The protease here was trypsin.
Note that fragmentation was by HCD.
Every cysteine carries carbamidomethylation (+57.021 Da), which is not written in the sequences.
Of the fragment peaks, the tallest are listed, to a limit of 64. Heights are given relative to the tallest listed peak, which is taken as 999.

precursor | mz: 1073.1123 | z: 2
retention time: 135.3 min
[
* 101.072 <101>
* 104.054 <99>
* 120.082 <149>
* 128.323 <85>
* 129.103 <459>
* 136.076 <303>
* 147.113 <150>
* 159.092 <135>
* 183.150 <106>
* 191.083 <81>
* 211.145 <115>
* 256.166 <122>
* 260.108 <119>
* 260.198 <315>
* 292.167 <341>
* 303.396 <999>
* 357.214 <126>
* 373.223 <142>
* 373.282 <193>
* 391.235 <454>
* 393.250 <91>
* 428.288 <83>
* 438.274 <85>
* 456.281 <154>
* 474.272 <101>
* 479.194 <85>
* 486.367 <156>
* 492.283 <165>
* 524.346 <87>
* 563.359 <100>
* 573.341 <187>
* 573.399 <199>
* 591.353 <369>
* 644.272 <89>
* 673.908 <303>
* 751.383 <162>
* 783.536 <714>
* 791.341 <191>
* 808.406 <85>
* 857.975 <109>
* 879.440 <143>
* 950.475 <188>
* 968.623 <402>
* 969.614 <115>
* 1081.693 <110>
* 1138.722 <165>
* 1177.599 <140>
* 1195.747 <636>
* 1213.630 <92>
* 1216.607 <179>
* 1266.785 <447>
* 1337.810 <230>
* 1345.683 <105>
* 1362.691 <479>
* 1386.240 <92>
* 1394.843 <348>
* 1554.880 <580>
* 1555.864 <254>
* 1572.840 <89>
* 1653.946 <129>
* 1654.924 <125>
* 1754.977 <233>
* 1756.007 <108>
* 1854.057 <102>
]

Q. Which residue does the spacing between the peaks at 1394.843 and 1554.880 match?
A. The residue mass of cysteine (C) with carbamidomethylation is 160.031, which matches the gap of 160.037.

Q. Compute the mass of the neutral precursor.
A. Evaluating 2 × (m/z − 1.00728) gives 2144.210 Da.

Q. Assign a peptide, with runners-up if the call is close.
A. {"YKVTVCGAAGGIGQPLSLLLK": 0.99}

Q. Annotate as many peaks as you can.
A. imm Q (101.07) | y1-H2O (129.10) | imm Y (136.08) | y1 (147.11) | int PL-CO (183.15) | int PL (211.15) | int VC (260.11) | y2 (260.20) | b2 (292.17) | b3-H2O (373.22) | y3 (373.28) | b3 (391.24) | int KVTV (428.29) | b4-H2O (474.27) | y4 (486.37) | b4 (492.28) | int PLSLL (524.35) | a5 (563.36) | b5-H2O (573.34) | y5 (573.40) | b5 (591.35) | b6 (751.38) | y7 (783.54) | b7 (808.41) | b8 (879.44) | b9 (950.48) | y9 (968.62) | y10 (1081.69) | y11 (1138.72) | b12 (1177.60) | y12 (1195.75) | y13 (1266.79) | y14 (1337.81) | b14 (1362.69) | y15 (1394.84) | y16 (1554.88) | b16 (1572.84) | y17 (1653.95) | y18 (1754.98) | y19 (1854.06)